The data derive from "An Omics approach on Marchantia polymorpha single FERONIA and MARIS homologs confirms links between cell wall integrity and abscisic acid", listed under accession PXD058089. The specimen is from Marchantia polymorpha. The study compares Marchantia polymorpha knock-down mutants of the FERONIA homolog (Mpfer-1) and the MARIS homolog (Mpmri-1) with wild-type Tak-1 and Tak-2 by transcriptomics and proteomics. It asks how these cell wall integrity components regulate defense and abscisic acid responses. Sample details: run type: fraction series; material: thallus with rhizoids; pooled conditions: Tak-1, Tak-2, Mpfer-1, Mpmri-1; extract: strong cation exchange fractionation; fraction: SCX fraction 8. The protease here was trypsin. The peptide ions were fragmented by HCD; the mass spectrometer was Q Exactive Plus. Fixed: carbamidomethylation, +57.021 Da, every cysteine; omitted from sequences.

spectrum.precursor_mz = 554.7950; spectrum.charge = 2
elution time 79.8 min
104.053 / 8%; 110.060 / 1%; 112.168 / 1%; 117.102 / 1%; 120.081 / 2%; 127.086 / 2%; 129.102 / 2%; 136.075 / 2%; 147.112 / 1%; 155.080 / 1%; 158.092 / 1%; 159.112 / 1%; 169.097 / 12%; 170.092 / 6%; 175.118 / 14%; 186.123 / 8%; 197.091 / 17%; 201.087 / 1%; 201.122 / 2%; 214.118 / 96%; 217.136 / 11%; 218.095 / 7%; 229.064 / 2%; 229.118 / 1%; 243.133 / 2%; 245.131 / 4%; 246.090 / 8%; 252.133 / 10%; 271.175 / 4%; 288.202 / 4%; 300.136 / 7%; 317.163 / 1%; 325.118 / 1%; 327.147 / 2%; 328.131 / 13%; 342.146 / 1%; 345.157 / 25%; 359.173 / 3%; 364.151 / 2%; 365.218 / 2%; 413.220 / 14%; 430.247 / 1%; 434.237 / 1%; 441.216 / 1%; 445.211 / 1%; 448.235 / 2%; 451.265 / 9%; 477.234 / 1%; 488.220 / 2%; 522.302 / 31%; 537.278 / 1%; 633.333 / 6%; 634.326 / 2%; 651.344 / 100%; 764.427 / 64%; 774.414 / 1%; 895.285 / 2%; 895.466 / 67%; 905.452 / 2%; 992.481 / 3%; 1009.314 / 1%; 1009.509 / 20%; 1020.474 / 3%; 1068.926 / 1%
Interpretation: VNMIEAYLR
Probability: 0.99
Alternatives: n/a
Elemental formula: C49H81N13O14S
Explained intensity: 86%
Cleavages seen: 8 of 8
Protein match: aconitate hydratase (AXG93_1409s1050, A0A176WHX0)
Position in protein: 568-576
Observed mass: 1107.575 Da
Stretches of unproven order: none
Matched peaks:
175.12: y1 +R
288.20: y2 +L
451.27: y3 +Y
522.30: y4 +A
651.34: y5 +E
764.43: y6 +I
895.47: y7 +M
448.24: y7 2+
1009.51: y8 +N
214.12: b2 +VN
345.16: b3 +M
158.09: y1-NH3
271.18: y2-NH3
434.24: y3-NH3
633.33: y5-H2O
992.48: y8-NH3
197.09: b2-NH3
327.15: b3-H2O
328.13: b3-NH3
441.22: b4-NH3
186.12: a2
317.16: a3
201.09: internal EA
217.14: internal MI-CO
218.10: internal NM-CO
243.13: internal IE
245.13: internal MI
246.09: internal NM
359.17: internal NMI
364.15: internal EAY
445.21: internal MIEA
477.23: internal IEAY
104.05: immonium M
136.08: immonium Y